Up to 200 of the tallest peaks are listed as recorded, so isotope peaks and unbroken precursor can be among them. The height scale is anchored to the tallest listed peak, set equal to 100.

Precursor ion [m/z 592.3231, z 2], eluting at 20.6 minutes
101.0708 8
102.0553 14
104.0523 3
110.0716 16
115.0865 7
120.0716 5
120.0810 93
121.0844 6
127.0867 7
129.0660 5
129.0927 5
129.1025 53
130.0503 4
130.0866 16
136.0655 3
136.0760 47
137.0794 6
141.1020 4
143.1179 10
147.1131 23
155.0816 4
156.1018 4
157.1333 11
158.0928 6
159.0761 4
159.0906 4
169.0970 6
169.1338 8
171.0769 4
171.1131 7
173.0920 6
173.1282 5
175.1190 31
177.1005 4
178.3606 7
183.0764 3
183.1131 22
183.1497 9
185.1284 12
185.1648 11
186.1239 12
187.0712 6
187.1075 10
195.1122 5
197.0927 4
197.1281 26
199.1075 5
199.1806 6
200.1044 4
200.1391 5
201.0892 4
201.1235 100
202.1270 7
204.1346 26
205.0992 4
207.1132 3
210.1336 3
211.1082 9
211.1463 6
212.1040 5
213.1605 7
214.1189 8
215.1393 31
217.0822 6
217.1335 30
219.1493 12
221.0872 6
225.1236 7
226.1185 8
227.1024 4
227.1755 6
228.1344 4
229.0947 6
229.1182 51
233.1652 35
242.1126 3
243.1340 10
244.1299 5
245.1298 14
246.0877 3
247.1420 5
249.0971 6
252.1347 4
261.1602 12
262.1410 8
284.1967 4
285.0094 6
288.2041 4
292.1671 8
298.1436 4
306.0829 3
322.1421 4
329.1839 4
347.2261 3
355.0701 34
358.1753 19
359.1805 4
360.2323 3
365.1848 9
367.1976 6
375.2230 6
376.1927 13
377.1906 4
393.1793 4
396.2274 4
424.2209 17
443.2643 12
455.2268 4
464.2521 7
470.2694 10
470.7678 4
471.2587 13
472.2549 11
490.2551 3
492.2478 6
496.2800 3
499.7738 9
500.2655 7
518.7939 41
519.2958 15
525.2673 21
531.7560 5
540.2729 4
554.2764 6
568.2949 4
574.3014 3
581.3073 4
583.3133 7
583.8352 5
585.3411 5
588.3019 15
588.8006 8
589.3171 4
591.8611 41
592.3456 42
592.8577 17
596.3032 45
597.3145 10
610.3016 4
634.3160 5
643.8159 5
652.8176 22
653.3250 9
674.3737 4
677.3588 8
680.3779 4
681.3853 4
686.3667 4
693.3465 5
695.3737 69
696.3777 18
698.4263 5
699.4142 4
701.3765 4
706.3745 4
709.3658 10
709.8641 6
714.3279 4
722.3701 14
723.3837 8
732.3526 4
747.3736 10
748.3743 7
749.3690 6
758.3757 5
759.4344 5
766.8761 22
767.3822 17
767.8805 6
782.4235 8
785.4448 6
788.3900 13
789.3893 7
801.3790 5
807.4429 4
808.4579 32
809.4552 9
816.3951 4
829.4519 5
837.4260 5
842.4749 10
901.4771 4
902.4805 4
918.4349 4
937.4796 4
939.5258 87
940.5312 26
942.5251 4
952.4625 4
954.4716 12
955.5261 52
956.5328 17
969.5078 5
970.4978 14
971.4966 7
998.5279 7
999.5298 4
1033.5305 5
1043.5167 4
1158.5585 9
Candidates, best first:
- EVFIVATGYKG [0.99]
Mods: none; Mass error: +2.7 ppm; Matched intensity: 39%; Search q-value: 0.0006; Taxon: Vibrio cholerae; Neutral mass: 1182.632 Da; Order not fixed by the main ion series: E1-V2, K10-G11
Fragment matches:
- 204.1346: y2
- 367.1976: y3
- 424.2209: y4
- 525.2673: y5
- 596.3032: y6
- 695.3737: y7
- 808.4579: y8
- 955.5261: y9
- 229.1182: b2
- 186.1239: y2-H2O
- 187.1075: y2-NH3
- 677.3588: y7-H2O
- 518.7939: y10-H2O²⁺
- 211.1082: b2-H2O
- 358.1753: b3-H2O
- 471.2587: b4-H2O
- 102.0553: a1
- 201.1235: a2
- 583.3133: precursor-H2O²⁺
- 143.1179: internal-VA-CO
- 155.0816: internal-AT-H2O
- 159.0761: internal-TG
- 171.1131: internal-VA
- 173.0920: internal-AT
- 185.1648: internal-IV-CO
- 213.1605: internal-IV
- 233.1652: internal-FI-CO
- 261.1602: internal-FI
- 284.1967: internal-IVA
- 292.1671: internal-YK
- 322.1421: internal-TGY
- 329.1839: internal-VATG
- 393.1793: internal-ATGY
- 120.0810: imm F
- 136.0760: imm Y
- 121.0844: imm F+i
- 137.0794: imm Y+i
- 202.1270: a2+i
- 359.1805: b3-H2O+i
- 519.2958: y10-H2O²⁺+i
- 696.3777: y7+i
- 809.4552: y8+i
- 956.5328: y9+i

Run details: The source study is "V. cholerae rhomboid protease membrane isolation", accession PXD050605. The sample material stems from Vibrio cholerae O1 biovar El Tor str. N16961. The sample: strain: N16961; material: membrane fraction; fraction: gel band 10. Digestion: trypsin. The data come from Orbitrap Fusion Lumos.